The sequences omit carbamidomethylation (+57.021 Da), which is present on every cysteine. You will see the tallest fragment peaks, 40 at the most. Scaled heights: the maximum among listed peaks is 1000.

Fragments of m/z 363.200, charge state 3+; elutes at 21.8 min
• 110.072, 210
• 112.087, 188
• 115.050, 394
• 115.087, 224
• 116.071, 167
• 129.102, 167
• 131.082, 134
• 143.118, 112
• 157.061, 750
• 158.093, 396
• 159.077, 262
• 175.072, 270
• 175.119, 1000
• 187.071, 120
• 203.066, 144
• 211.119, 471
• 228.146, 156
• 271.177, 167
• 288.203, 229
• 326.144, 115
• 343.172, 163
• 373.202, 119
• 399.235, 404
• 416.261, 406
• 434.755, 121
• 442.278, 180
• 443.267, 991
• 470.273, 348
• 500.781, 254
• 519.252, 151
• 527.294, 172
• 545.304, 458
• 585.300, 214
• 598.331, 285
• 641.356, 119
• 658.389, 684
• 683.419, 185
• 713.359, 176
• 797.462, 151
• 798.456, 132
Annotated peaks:
175.119,y1 +R
288.203,y2 +L
416.261,y3 +Q
545.304,y4 +E
658.389,y5 +L
443.267,y7^2 +AR
500.781,y8^2 +D
203.066,b2 +SD
158.093,y1-NH3
271.177,y2-NH3
399.235,y3-NH3
527.294,y4-H2O
641.356,y5-NH3
797.462,y6-NH3
434.755,y7-NH3^2
175.072,a2
159.077,int(DA-CO)
187.071,int(DA)
228.146,int(AR)
343.172,int(DAR)
470.273,int(ARLE)
112.087,immonium R-NH3
Assignment: SDARLEQLR
Confidence: high
Next best: none in contention
Molecular formula: C44H78N16O16; Backbone bonds with an ion: 7 of 8

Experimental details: Conditions of this sample: run type: standard. Fragmentation method: HCD. Origin: chemical peptide synthesis.